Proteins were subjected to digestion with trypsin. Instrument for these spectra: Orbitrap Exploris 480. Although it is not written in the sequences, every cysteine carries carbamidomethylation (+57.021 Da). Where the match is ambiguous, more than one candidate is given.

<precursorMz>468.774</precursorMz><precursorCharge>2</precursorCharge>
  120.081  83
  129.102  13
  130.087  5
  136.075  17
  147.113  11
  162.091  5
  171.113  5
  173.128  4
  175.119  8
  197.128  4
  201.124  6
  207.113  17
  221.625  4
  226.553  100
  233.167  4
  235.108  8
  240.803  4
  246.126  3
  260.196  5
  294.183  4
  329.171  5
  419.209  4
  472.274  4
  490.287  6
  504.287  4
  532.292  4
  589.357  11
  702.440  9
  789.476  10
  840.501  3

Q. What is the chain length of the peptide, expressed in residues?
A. 8 residues in total.

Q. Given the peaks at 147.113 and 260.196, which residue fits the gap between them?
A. The two peaks differ by 113.083; this matches leucine or isoleucine (L/I), residue mass 113.084.

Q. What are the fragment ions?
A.
- Imm-F, 120.081
- y1-H2O+, 129.102
- y1-NH3+, 130.087
- y1+, 147.113
- int(SI-CO), 173.128
- int(SI), 201.124
- a2+, 207.113
- b2+, 235.108
- y2+, 260.196
- y4-H2O+, 472.274
- y4+, 490.287
- y5+, 589.357
- y6+, 702.440
- y7+, 789.476

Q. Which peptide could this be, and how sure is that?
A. {"FSIVETIK": 0.99}

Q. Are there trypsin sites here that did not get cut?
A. No, none.

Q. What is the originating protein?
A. Alpha-glucosidase/alpha-galactosidase (CBS1_03085, A0ABX5QQW6), residues 67 to 74.